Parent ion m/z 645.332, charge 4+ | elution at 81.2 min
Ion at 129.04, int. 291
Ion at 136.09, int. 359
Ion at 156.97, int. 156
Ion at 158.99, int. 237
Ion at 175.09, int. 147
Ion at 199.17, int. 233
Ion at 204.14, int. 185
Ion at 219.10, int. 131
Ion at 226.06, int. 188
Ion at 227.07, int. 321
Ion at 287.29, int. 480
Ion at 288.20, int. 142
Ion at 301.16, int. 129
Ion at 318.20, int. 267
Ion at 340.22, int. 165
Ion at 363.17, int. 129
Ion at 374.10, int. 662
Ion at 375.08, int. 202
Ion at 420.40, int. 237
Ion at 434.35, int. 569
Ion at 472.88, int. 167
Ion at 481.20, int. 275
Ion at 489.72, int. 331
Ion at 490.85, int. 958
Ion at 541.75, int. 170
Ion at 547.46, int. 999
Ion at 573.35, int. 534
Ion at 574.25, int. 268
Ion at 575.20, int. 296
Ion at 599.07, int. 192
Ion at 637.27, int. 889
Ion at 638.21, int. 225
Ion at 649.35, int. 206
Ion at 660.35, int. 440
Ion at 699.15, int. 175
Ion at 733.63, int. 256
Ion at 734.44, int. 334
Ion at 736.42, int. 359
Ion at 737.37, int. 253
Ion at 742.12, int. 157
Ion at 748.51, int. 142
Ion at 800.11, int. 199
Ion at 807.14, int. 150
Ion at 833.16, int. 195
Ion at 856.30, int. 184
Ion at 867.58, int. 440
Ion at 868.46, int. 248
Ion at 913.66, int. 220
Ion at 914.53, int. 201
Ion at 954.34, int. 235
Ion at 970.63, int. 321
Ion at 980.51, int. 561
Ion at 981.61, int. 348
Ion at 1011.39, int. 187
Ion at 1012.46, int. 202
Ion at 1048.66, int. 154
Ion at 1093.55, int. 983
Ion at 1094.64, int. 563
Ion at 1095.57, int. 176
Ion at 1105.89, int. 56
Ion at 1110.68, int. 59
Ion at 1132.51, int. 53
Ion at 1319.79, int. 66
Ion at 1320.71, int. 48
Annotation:
  129.04 b2
  175.09 y1
  226.06 b3
  434.35 y8 2+
  541.75 y11 2+
  649.35 y6-H2O
  734.44 y15 2+
  856.30 b20 2+
  867.58 y8
  868.46 y8 13C
  1012.46 b12
  1093.55 b13-H2O
  1094.64 b13-H2O 13C
Potential peptides: {"GAPGLGQGAESSVRGGDTGGLSPRAAPR": "very likely, 90%"}
Formula: C105H176N38O38 | Theoretical neutral mass: 2577.3008 Da | Share of listed intensity explained: 24% | Bond coverage: 7 of 27 | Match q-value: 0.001 | Protein: Polycystin family receptor for egg jelly (Pkdrej, Q9Z0T6) | Taxon: Mus musculus | Order taken from the database: G1-A2, G4-S12, R14-D17, T18-G20, L21-P27

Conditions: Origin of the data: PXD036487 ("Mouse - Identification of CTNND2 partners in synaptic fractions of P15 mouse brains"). The sample derives from Mus musculus. The sample: strain: Swiss; material: brain synaptic membrane fraction; time: postnatal day 15. Digestion was done with trypsin. Instrument = Orbitrap Fusion; fragmentation = HCD. Fragment tolerance: 0.5 m/z.